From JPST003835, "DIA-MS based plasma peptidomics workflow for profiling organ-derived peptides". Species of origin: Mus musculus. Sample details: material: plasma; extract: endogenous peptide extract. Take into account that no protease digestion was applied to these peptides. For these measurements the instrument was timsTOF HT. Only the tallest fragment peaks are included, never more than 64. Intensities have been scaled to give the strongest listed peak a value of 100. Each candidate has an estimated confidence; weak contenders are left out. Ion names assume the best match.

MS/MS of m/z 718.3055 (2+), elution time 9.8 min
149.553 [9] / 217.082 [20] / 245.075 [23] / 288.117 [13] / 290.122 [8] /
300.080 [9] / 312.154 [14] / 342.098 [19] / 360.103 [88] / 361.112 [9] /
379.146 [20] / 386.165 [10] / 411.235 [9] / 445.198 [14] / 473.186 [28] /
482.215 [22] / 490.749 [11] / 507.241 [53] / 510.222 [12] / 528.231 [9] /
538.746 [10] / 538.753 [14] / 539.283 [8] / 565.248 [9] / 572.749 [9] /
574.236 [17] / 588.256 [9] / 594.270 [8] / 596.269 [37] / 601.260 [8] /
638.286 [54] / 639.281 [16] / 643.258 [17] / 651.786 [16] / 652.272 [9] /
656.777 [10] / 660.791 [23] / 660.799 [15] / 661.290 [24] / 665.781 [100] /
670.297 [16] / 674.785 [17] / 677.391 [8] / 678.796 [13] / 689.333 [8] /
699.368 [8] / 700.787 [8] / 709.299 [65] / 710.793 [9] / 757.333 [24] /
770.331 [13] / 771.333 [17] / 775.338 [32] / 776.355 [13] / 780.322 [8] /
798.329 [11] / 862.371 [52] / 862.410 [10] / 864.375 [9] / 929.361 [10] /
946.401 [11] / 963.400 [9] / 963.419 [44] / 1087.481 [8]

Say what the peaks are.
379.146: y4; 507.241: y5; 638.286: y6; 775.338: y7; 862.371: y8; 963.419: y9; 482.215: y9++; 538.753: y10++; 596.269: y11++; 660.791: y12++; 245.075: b2; 360.103: b3; 473.186: b4; 574.236: b5; 798.329: b7; 929.361: b8; 572.749: b10++; 601.260: b11++; 665.781: b12++; 757.333: y7-H2O; 946.401: y9-NH3; 651.786: y12-H2O++; 652.272: y12-NH3++; 643.258: b6-H2O; 780.322: b7-H2O; 656.777: b12-H2O++; 217.082: a2; 770.331: a7; 709.299: p-H2O++; 661.290: y12++ M+1

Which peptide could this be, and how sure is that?
* DEDLTSHMKSGES | confident